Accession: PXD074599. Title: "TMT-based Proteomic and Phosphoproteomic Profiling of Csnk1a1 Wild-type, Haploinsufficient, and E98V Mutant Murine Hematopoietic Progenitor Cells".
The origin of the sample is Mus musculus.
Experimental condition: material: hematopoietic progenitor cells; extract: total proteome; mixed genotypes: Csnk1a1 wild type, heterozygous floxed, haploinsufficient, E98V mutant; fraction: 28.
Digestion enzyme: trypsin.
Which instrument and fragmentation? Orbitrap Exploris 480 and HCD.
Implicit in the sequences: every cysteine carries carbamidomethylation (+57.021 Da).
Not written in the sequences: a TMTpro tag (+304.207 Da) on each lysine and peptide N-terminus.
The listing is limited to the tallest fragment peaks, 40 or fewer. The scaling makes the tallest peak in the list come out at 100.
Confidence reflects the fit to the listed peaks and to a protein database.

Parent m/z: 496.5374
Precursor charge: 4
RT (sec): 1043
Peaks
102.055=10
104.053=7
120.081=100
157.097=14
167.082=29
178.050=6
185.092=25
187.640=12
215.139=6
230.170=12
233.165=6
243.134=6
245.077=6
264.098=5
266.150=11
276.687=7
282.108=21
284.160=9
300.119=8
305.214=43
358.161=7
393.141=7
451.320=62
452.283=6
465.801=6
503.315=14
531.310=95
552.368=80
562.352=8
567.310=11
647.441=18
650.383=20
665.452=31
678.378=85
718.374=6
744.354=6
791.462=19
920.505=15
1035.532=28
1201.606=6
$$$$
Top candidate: PEFLEDPSVLTK
Estimated confidence: 99%
Next best: none
Modifications: only the fixed ones
Chemical formula: C79[13C]14H149N15[15N]4O27
Theoretical neutral mass: 1982.1221 Da
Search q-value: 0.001
Organism: Mus musculus
Neutral mass: 1982.120 Da
Labelled peaks:
- 102.06: immonium E
- 120.08: immonium F
- 157.10: PS-CO internal
- 167.08: PS-H2O internal
- 185.09: PS internal
- 215.14: LT internal
- 243.13: LE internal
- 245.08: ED internal
- 266.15: PSV-H2O internal
- 276.69: y2++
- 282.11: DPS-H2O internal
- 284.16: PSV internal
- 300.12: DPS internal
- 305.21: tag ion
- 358.16: LED internal
- 451.32: y1
- 465.80: y6-H2O++
- 503.32: a2
- 531.31: b2
- 552.37: y2
- 647.44: y3-H2O
- 650.38: a3
- 665.45: y3
- 678.38: b3
- 791.46: b4
- 920.51: b5
- 1035.53: b6
- 1201.61: b8-H2O